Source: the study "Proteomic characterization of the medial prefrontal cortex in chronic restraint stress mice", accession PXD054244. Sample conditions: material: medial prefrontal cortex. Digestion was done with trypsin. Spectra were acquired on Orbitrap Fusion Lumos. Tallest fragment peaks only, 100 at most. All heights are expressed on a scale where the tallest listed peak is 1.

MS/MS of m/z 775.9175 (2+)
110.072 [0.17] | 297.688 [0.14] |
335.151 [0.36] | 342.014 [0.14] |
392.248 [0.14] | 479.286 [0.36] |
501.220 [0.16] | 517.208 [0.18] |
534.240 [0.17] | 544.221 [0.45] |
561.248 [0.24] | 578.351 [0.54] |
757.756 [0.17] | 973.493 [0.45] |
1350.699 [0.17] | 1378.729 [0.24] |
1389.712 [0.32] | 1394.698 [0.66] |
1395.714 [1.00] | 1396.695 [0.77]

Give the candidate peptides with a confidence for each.
(tmtpro)-SSVPTITPEC(cam)R - 99%

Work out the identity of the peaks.
y2 at 335.151, b1 at 392.248, b2 at 479.286, y4-NH3 at 544.221, y4 at 561.248, b3 at 578.351, y8 at 973.493

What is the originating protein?
Secretogranin-1 (Chgb, P16014), residues 48 to 58.

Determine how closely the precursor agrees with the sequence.
The theoretical m/z is 775.9120, which gives an error of +7.1 ppm.

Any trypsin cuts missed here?
None.